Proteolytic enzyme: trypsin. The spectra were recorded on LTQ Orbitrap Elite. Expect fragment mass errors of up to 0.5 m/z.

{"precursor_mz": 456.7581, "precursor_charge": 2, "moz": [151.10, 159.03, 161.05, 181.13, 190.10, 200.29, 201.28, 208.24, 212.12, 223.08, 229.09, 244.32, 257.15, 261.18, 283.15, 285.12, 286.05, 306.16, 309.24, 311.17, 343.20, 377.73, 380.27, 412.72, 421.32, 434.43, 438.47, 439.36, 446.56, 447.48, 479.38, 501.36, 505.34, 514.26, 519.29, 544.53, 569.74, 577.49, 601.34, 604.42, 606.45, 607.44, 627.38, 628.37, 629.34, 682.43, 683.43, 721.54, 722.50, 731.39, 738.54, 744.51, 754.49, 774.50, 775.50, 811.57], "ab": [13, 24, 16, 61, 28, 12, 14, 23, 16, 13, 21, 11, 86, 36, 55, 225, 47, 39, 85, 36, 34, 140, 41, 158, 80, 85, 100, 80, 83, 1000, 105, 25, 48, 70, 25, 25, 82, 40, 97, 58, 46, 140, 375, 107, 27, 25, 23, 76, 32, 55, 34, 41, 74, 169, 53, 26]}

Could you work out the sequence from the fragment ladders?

Neutral precursor mass: 911.502 Da, from m/z 456.7581 at charge 2+.

y ladder, starting at 19.018 for water plus a proton, read from the C-terminus:
y? 151.10: +132.08 = residues not identified by this step
y? 208.24: +57.14 = G
y? 309.24: +101.00 = T
y? 479.38: +170.14 = possibly A + V, or G + L/I
y? 607.44: +128.06 = K/Q
y? 754.49: +147.05 = F
y? 811.57: +57.08 = G
Gap from the last y ion to MH+: 100.94 = T

b ladder from the N-terminus, baseline proton = 1.007:
b? 306.16: +305.15 = residues not identified by this step
b? 505.34: +199.18 = possibly A + K/Q
b? 604.42: +99.08 = V
Difference between MH+ less water and the last b ion: 290.08 = residues not identified by this step

Given the precursor mass, the b ion at 505.34 and the y ion at 479.38 break bonds that are 71.20 apart: A

The steps fix TGF(K/Q)AVTG{132.08}, where a mass stands for residues that they leave open.

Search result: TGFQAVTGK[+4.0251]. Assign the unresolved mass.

K[+4.0251] accounts for the 132.08 gap (calc. 132.120).
The whole peptide comes to 911.501 Da, against 911.502 measured.

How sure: 99%
Assigned peaks: [(447.48, "p-H2O++"), (377.73, "y7++"), (607.44, "y6"), (479.38, "y5"), (309.24, "y3"), (754.49, "y7"), (604.42, "b6"), (505.34, "b5"), (744.51, "b8-H2O"), (306.16, "b3"), (811.57, "y8"), (208.24, "y2"), (151.10, "y1")]